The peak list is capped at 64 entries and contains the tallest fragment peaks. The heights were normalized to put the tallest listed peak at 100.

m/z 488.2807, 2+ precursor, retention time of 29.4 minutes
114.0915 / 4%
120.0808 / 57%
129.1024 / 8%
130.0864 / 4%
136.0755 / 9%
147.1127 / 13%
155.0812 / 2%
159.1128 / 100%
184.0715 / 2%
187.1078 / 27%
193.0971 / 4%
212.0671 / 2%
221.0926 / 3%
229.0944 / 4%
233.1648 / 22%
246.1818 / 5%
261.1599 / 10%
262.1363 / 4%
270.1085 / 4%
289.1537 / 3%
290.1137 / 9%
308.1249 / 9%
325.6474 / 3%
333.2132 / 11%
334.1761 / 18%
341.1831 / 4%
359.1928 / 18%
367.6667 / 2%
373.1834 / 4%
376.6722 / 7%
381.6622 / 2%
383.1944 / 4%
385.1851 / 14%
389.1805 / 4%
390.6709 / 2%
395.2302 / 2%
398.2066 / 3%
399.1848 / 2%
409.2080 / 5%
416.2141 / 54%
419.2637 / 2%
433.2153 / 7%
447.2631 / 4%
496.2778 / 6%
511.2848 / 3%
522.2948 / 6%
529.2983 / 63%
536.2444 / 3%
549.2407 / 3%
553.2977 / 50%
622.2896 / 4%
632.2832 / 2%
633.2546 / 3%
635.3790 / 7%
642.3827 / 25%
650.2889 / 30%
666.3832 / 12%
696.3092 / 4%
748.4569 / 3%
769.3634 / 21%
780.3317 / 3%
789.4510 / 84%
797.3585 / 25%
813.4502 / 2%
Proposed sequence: SVFIIGPDK (99%)
PTMs: none | Mass error: +3.2 ppm | Explained intensity: 64% | Bonds covered: 7 of 8 | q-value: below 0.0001 | Observed mass: 974.547 Da | Stretches of unproven order: S1-V2
Interpreted peaks: 159.11 a2; 789.45 y7; 529.30 y5; 120.08 Imm-F; 416.21 y4; 187.11 b2; 642.38 y6; 233.16 internal FI-28; 359.19 y3; 334.18 b3; 147.11 y1; 261.16 internal FI; 129.10 y1-18; 270.11 internal GPD; 130.09 y1-17; 447.26 b4; 383.19 internal IGPD; 262.14 y2; 341.18 y3-18; 398.21 y4-18; 511.28 y5-18; 419.26 a4; 155.08 internal GP; 399.18 y4-17; 395.23 y7^2
Likely co-fragmented peptide: TDRYNFLGYSVK/3 at m/z 488.25, with 246.18 y2; 333.21 y3; 373.18 b3; 496.28 y4; 536.24 b4; 553.30 y5; 650.29 b5; 666.38 y6; 797.36 b6; 813.45 y7

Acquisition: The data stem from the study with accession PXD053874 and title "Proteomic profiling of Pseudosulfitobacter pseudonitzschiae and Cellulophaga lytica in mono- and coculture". The study covers Cellulophaga lytica and Pseudosulfitobacter pseudonitzschiae. Sample details: material: cells from agar colonies; medium: RMAR agar (1.2% agar). The digest was prepared with trypsin. Mass spectrometer Orbitrap Exploris 480, fragmentation HCD.